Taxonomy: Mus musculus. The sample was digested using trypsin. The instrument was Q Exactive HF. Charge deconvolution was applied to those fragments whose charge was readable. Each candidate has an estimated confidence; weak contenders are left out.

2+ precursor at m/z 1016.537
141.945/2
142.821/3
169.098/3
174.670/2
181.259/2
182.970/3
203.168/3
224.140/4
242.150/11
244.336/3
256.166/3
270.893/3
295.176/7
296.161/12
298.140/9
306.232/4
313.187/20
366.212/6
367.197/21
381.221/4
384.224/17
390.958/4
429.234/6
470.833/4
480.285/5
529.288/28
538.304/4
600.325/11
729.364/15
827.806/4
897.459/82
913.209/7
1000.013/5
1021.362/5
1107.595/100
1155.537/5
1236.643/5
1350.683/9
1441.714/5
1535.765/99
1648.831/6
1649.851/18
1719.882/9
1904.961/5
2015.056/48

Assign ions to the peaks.
y4+ 529.288
y5+ 600.325
y6+ 729.364
y8+ 897.459
y10+ 1107.595
y11+ 1236.643
y12+ 1350.683
y14+ 1535.765
y15+ 1648.831
y16+ 1719.882
b2+ 242.150
b3+ 313.187
b4+ 384.224
b2-H2O+ 224.140
b3-H2O+ 295.176
b3-NH3+ 296.161
b4-H2O+ 366.212
b4-NH3+ 367.197
b5-NH3+ 480.285
int PA 169.098
int LAA 256.166
int PAE 298.140

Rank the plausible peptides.
QLAALGQNEPLPAEAPWAR
Estimated confidence: confident, 99%
Close rivals: none

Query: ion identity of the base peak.
That's y10+ at m/z 1107.595, in other words the last 10 residues (PLPAEAPWAR), charge 1+.